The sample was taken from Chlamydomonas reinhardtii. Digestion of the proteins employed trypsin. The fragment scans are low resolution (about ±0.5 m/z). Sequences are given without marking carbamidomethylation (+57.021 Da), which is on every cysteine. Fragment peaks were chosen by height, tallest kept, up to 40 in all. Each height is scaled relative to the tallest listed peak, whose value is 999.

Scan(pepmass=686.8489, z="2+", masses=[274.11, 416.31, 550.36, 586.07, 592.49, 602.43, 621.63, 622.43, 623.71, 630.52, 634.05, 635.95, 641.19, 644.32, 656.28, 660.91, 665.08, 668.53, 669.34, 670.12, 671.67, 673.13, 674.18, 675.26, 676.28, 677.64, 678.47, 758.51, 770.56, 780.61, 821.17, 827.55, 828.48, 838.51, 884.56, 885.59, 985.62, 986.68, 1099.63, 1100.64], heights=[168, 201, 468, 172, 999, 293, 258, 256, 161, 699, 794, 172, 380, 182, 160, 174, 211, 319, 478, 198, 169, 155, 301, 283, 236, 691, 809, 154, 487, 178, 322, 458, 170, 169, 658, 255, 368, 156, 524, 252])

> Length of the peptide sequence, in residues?
Residue count: 13.

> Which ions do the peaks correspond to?
| m/z | ion |
|---|---|
| 416.31 | y3 |
| 602.43 | y5 |
| 770.56 | y7 |
| 827.55 | y8 |
| 884.56 | y9 |
| 985.62 | y10 |
| 1099.63 | y11 |
| 550.36 | y11^2 |
| 630.52 | y12^2 |
| 274.11 | b2 |
| 677.64 | p-18^2 |
| 885.59 | y9 iso1 |
| 986.68 | y10 iso1 |
| 1100.64 | y11 iso1 |

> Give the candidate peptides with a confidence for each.
LCNTGGPAGELKR
Confidence: 99%

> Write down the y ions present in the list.
y3, y5, y7, y8, y9, y10, y11 and y12.

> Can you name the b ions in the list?
b2.

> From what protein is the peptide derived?
Ribosome-recycling factor, chloroplastic (CHLRE_12g545177v5, A0A2K3D720), residues 235 to 247.